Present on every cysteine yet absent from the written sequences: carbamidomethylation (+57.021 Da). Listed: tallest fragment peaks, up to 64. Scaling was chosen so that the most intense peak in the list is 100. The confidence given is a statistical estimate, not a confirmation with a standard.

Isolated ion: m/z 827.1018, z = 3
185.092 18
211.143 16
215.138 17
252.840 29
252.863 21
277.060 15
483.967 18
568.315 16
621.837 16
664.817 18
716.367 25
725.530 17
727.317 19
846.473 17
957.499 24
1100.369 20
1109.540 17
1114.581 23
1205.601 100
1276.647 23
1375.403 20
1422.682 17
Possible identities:
* LTCIDLLQFVAPSEEFIENIK 90%
Molecular formula: C113H179N25O35S
Monoisotopic mass: 2478.2716 Da
Precursor mass error: +4.8 ppm
Explained intensity: 37%
Backbone bonds with an ion: 5 of 20
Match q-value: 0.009
Measured neutral mass: 2478.284 Da
Fragment assignments: 1205.601 [y10]; 1276.647 [y11]; 215.138 [b2]; 716.367 [b6]; 957.499 [b8]

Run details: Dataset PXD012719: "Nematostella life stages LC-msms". Origin (species): Nematostella vectensis. The enzyme used for digestion was trypsin. The peptide ions were fragmented by HCD; the mass spectrometer was Q Exactive.